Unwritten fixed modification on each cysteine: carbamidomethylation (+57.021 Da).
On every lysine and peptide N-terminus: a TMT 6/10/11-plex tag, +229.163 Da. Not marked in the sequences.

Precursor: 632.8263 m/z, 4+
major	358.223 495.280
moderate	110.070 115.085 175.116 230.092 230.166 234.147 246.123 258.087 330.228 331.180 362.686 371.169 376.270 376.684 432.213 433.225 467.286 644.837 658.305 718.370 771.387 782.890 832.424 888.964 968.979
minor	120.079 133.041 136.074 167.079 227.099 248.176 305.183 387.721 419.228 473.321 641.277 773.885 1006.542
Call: QHPCLVEFCKLPEQER, very strong
Precursor error: -12.7 ppm
Cleavages seen: 12 of 15
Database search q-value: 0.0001
Stretches of unproven order: C9-K10, P12-E13, Q14-E15
Annotation: {"110.070": "imm H", "120.079": "imm F", "133.041": "imm C(cam)", "175.116": "y1", "227.099": "internal PE", "230.092": "internal PC-CO", "230.166": "cleaved tag", "258.087": "internal PC", "330.228": "a1", "358.223": "b1", "371.169": "internal PCL", "376.684": "b4(2+)", "432.213": "y3", "433.225": "b5(2+)", "467.286": "a2", "495.280": "b2", "641.277": "y5-NH3", "644.837": "y8(2+)", "658.305": "y5", "718.370": "y9(2+)", "771.387": "y6", "773.885": "y10-H2O(2+)", "782.890": "y10(2+)", "832.424": "y11(2+)", "888.964": "y12(2+)", "968.979": "y13(2+)"}

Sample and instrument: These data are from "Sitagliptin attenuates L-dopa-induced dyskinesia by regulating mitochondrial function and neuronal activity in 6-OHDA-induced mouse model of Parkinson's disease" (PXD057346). This one is from Mus musculus. Experimental condition: run type: fraction series; material: striatum; mixed conditions: vehicle + L-dopa and sitagliptin + L-dopa; fraction: fraction 01. The protease used was trypsin. Run on Orbitrap Exploris 240, fragmented with HCD.